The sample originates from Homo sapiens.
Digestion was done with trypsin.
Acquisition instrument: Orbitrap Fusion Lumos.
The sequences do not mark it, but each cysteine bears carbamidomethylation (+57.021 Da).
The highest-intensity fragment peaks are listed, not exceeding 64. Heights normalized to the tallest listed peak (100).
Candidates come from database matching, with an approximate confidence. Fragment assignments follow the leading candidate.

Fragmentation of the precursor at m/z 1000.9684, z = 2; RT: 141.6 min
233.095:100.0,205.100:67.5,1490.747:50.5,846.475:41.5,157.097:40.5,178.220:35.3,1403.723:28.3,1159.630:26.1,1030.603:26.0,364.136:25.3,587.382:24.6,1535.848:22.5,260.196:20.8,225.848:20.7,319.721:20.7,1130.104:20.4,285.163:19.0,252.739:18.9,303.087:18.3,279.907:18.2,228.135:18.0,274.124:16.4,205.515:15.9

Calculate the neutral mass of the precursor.
1999.922 Da, where the mass equals 2 times (m/z − 1.00728).

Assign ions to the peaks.
260.196 y2 +LK, 587.382 y5 +VDL, 846.475 y7 +CV, 1030.603 y9 +AL, 1159.630 y10 +E, 1403.723 y12 +ED, 1490.747 y13 +S, 233.095 b2 +TM, 364.136 b3 +M, 205.100 a2, 274.124 int. LC

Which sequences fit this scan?
1. TMMFSEDEALCVVDLLK [0.99]

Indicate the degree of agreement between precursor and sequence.
m/z calculated: 1000.9725. Resulting error: -4.1 ppm.

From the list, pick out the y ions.
y2, y5, y7, y9, y10, y12 and y13.

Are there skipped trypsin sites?
No missed sites.